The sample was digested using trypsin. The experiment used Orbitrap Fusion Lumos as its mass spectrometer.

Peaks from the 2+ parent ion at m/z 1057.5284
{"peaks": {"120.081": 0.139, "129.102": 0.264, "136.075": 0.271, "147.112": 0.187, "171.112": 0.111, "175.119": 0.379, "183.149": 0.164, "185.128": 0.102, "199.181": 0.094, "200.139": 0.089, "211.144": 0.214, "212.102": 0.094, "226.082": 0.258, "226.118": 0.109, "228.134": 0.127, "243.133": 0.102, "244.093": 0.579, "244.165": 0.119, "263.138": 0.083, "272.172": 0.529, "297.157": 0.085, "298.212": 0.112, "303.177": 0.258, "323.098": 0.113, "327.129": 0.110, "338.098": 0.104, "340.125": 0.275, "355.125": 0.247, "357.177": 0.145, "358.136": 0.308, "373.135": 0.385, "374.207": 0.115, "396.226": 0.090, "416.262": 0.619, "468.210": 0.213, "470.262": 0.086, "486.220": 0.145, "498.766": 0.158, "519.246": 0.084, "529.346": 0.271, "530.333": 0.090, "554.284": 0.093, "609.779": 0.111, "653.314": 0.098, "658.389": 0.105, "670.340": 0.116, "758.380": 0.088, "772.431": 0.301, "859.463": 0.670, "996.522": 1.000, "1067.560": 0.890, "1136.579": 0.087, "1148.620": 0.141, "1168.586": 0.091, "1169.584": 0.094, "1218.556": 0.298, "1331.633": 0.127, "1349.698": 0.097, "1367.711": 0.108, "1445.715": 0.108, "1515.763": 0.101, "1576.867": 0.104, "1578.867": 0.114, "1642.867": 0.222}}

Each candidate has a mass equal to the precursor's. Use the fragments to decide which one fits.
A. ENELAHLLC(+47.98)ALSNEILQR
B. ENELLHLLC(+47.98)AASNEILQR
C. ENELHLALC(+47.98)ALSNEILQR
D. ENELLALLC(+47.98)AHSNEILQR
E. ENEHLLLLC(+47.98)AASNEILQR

Option D. The number of matched b and y ions is 10 for A, 12 for B, 10 for C, 18 for D and 9 for E.

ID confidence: fairly confident
Ions assigned: y1 = 175.119 | internal LA = 185.128 | b2-H2O = 226.082 | internal EL = 243.133 | b2 = 244.093 | internal LLA = 298.212 | y2 = 303.177 | b3-H2O = 355.125 | internal NEL = 357.177 | b3 = 373.135 | y3 = 416.262 | b4-H2O = 468.210 | internal NELL = 470.262 | b4 = 486.220 | y4 = 529.346 | y10^2+ = 609.779 | b6-NH3 = 653.314 | y5 = 658.389 | b6 = 670.340 | y13^2+ = 758.380 | y6 = 772.431 | y7 = 859.463 | y8 = 996.522 | y9 = 1067.560 | y10 = 1218.556 | y11 = 1331.633 | y13 = 1515.763